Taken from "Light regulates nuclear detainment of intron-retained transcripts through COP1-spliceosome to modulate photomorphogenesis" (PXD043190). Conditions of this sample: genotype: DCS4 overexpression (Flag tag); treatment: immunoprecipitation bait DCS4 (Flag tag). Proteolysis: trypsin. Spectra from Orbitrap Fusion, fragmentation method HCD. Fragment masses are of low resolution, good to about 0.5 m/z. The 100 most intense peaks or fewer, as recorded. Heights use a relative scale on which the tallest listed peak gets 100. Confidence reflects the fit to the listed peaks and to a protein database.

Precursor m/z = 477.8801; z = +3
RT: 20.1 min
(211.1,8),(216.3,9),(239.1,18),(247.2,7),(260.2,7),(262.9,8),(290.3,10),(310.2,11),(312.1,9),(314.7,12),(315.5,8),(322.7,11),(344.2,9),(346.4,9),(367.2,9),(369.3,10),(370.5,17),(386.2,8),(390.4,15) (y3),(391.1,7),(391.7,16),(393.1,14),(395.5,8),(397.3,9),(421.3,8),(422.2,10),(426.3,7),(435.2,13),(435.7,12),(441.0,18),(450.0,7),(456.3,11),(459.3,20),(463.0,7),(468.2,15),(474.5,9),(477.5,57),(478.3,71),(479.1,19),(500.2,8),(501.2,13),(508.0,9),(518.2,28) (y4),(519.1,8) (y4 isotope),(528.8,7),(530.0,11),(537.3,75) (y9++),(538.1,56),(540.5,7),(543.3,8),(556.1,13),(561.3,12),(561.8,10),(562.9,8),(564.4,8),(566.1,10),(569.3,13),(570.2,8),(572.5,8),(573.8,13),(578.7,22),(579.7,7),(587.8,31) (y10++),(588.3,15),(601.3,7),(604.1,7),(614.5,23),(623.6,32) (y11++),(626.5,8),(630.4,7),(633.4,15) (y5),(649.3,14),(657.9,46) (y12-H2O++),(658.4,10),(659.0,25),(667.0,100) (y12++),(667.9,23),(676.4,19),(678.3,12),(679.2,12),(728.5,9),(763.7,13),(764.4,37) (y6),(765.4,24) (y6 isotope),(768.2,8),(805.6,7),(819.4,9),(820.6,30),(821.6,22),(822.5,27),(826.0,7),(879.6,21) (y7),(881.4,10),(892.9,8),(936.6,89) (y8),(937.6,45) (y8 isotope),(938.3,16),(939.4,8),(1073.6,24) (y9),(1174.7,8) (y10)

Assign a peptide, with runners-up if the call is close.
VSATHGDMDQNTR 0.99

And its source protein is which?
Eukaryotic initiation factor 4A-1 (EIF4A1, P41376), residues 305 to 317; number of other genes with the same peptide: 7.

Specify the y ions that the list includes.
y3, y4, y5, y6, y7, y8, y9, y10, y11 and y12.

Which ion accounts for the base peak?
What appears at m/z 667.0 is y12++, namely the last 12 residues (SATHGDMDQNTR), charge 2+.

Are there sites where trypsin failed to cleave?
None.